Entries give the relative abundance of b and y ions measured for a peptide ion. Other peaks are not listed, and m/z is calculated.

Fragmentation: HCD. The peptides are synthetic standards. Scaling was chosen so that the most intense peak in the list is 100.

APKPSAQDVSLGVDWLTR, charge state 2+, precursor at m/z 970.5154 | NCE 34
169.097, 19 b2
175.119, 22 y1
276.167, 4 y2
297.192, 19 b3
389.251, 5 y3
575.330, 54 y4
680.373, 5 b7
690.357, 12 y5
822.423, 16 y15²⁺
846.447, 20 y7
886.471, 27 y16²⁺
934.997, 11 y17²⁺
959.531, 11 y8
1046.563, 38 y9
1145.631, 32 y10
1260.658, 21 y11
1388.717, 15 y12
1459.754, 14 y13
1546.786, 18 y14
1643.839, 100 y15
1771.934, 8 y16

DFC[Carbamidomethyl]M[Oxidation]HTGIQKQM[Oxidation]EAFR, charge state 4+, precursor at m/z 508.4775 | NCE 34
175.119, 75 y1
263.103, 25 b2
393.224, 50 y3
487.914, 50 y12³⁺
522.267, 50 y4
527.261, 25 y8²⁺
536.926, 25 y13³⁺
590.269, 100 y14³⁺
612.314, 50 y10²⁺
662.838, 50 y11²⁺
669.302, 25 y5
731.367, 25 y12²⁺
797.361, 25 y6

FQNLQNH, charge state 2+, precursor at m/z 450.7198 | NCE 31
156.077, 81 y1
270.120, 100 y2
276.134, 80 b2
390.177, 22 b3
398.178, 53 y3
511.262, 46 y4
625.305, 70 y5
753.364, 26 y6

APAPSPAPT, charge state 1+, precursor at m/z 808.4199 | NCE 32
169.097, 26 b2
217.118, 100 y2
240.134, 20 b3
288.155, 6 y3
337.187, 13 b4
385.208, 71 y4
424.219, 55 b5
472.240, 12 y5
521.272, 13 b6
569.293, 95 y6
592.309, 55 b7
640.330, 18 y7
689.362, 4 b8
737.383, 13 y8